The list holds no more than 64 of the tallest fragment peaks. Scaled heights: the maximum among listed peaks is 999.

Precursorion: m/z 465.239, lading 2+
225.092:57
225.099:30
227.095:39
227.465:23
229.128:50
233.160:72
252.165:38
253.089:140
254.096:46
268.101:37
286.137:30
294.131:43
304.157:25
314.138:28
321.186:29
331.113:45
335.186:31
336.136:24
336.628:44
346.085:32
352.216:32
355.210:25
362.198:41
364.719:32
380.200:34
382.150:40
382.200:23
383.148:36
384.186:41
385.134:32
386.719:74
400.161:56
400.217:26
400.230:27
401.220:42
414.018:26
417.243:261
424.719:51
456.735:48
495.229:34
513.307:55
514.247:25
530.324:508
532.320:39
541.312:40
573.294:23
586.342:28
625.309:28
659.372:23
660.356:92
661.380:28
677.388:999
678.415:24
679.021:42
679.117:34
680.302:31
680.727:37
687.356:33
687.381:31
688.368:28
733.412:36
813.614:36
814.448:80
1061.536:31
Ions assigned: 304.157 y2 +ER; 417.243 y3 +L; 530.324 y4 +L; 677.388 y5 +F; 814.448 y6 +H; 253.089 b2 +DH; 400.161 b3 +F; 400.217 y3-NH3; 513.307 y4-NH3; 659.372 y5-H2O; 660.356 y5-NH3; 382.150 b3-H2O; 495.229 b4-H2O; 225.099 a2; 456.735 parent-NH3²⁺
Match: DHFLLER
Chance of being right: 0.99
Calculated monoisotopic mass: 928.4767 Da
Share of listed intensity explained: 58%
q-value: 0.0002
Measured neutral mass: 928.463 Da

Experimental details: The sample: organism: Macaca fascicularis; material: sperm. Digestion was done with trypsin. The data come from timsTOF Pro.